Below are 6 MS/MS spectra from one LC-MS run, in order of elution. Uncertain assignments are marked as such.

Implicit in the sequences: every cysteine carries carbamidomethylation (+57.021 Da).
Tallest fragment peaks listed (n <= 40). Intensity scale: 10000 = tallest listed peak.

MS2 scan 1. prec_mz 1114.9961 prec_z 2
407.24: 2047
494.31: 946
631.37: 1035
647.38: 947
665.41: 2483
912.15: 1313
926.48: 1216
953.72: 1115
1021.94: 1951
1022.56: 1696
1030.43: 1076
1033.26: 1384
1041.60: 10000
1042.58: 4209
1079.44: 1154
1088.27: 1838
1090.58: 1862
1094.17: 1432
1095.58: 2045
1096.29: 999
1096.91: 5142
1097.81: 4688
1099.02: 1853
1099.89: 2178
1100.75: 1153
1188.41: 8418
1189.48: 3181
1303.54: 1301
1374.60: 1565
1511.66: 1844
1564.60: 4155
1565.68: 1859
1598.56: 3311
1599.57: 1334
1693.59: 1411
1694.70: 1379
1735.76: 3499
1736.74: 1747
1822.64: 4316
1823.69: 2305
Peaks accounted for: 407.24 y3; 665.41 y5; 1030.43 y8; 1188.41 y10; 1303.54 y11; 1374.60 y12; 1511.66 y13; 1598.56 y14; 1735.76 y15; 953.72 y17 2+; 1021.94 y18 2+; 494.31 b5; 631.37 b6; 926.48 b9; 1041.60 b10; 1564.60 b15; 1693.59 b16; 1822.64 b17; 912.15 b17 2+; 647.38 y5-H2O; 1042.58 b10 13C; 1189.48 y10 13C; 1565.68 b15 13C; 1599.57 y14 13C; 1694.70 b16 13C; 1736.74 y15 13C; 1823.69 b17 13C
Likeliest peptide: SVHAVHSHADGTSYDEEPYK (secure, 99%)

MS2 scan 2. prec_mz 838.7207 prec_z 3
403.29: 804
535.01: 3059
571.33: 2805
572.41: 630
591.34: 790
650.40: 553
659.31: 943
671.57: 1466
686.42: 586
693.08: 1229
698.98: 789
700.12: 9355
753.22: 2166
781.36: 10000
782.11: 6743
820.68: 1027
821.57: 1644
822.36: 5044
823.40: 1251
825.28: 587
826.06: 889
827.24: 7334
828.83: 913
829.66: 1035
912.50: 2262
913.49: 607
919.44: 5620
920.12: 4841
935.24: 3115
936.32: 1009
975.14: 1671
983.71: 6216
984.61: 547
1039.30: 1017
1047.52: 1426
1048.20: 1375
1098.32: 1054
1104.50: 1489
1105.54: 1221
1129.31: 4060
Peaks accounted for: 571.33 y5; 686.42 y6; 912.50 y8; 535.01 y9 2+; 591.34 y10 2+; 671.57 y11 2+; 700.12 y12 2+; 781.36 y13 2+; 919.44 y15 2+; 983.71 y16 2+; 1047.52 y17 2+; 698.98 y17 3+; 1129.31 y18 2+; 753.22 y18 3+; 403.29 b3-H2O; 659.31 b5-H2O; 822.36 b6-H2O; 572.41 y5 13C; 823.40 b6-H2O 13C; 913.49 y8 13C
Likeliest peptide: EQYQQYIYGCIRPEDGHTTR (secure, 99%)

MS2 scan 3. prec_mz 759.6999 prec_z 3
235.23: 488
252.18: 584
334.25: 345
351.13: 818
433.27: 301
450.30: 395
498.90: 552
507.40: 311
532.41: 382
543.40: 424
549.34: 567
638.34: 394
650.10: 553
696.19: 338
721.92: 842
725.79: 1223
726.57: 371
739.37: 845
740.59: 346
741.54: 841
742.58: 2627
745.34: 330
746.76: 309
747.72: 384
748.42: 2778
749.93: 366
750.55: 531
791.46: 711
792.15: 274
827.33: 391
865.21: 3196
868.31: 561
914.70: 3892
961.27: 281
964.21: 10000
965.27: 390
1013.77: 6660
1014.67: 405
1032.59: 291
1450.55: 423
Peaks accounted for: 507.40 y5; 638.34 y6; 739.37 y7; 868.31 y8; 498.90 y9 2+; 1450.55 y13; 725.79 y13 2+; 791.46 y14 2+; 865.21 y15 2+; 964.21 y17 2+; 1013.77 y18 2+; 721.92 y19 3+; 252.18 b2; 351.13 b3; 549.34 b5; 827.33 b7; 334.25 b3-NH3; 532.41 b5-NH3; 914.70 y16 2+ or b16 2+
Likeliest peptide: NHVVVFMPEIDKETMGGSMR (secure, 99%)

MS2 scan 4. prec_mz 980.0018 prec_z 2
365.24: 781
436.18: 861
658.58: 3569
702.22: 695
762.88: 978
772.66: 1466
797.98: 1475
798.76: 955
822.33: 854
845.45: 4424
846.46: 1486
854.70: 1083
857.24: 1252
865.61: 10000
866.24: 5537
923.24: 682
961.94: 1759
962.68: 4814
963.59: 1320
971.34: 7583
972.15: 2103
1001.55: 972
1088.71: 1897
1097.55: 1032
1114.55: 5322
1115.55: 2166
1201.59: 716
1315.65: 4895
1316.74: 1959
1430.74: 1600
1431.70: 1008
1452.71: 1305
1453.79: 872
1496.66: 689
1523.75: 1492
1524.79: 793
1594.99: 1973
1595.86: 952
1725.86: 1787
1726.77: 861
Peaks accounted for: 365.24 y3; 436.18 y4; 845.45 y8; 1001.55 y9; 1088.71 y10; 1201.59 y11; 1315.65 y12; 658.58 y12 2+; 1430.74 y13; 772.66 y14 2+; 822.33 y15 2+; 865.61 y16 2+; 923.24 y17 2+; 1114.55 b10; 1452.71 b13; 1523.75 b14; 1594.99 b15; 797.98 b15 2+; 1725.86 b16; 1097.55 b10-NH3; 971.34 precursor-H2O 2+; 846.46 y8 13C; 1115.55 b10 13C; 1316.74 y12 13C; 1431.70 y13 13C; 1453.79 b13 13C; 1524.79 b14 13C; 1595.86 b15 13C; 1726.77 b16 13C
Likeliest peptide: NDSVLDNLSRPQLAAMSK (secure, 99%)

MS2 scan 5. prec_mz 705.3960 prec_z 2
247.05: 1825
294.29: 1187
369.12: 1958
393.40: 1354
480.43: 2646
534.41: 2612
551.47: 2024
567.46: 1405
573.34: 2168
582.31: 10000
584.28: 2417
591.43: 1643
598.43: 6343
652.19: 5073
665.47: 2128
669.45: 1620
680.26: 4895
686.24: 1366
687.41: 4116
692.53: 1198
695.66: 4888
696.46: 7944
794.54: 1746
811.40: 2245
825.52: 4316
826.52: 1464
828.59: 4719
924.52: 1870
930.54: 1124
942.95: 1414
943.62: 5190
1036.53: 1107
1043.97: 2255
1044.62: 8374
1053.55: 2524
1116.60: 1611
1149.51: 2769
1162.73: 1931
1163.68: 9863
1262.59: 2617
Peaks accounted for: none made
Likeliest peptide: no confident match

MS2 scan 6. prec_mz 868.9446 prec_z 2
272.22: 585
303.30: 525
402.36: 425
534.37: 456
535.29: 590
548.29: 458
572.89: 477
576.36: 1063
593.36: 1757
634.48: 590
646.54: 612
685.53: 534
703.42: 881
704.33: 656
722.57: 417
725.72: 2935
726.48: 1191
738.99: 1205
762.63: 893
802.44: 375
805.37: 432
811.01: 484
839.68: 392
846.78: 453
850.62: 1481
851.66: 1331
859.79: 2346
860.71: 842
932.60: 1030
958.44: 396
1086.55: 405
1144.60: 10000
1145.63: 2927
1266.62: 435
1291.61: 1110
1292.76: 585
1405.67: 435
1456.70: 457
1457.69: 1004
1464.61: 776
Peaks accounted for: 303.30 y3; 402.36 y4; 634.48 y6; 762.63 y7; 932.60 y9; 1144.60 y11; 572.89 y11 2+; 1291.61 y12; 646.54 y12 2+; 1405.67 y13; 703.42 y13 2+; 738.99 y14 2+; 593.36 b5; 805.37 b7; 576.36 b5-NH3; 958.44 b9-NH3; 1086.55 b10-NH3; 859.79 precursor-H2O 2+; 1145.63 y11 13C; 1292.76 y12 13C
Likeliest peptide: FLANFPDGLQTMVGAR (secure, 99%)

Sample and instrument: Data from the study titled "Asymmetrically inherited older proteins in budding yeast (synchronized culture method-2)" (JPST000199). Source organism: Saccharomyces cerevisiae. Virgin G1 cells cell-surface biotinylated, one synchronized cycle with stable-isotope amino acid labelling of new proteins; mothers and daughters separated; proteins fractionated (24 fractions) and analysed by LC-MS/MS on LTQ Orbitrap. Sample details: run type: fraction series; material: daughter cells; time: one synchronized cell cycle from virgin G1 cells; fraction: 9. Proteins were subjected to digestion with trypsin. Measured on LTQ Orbitrap. The fragment scans are low resolution (about ±0.5 m/z).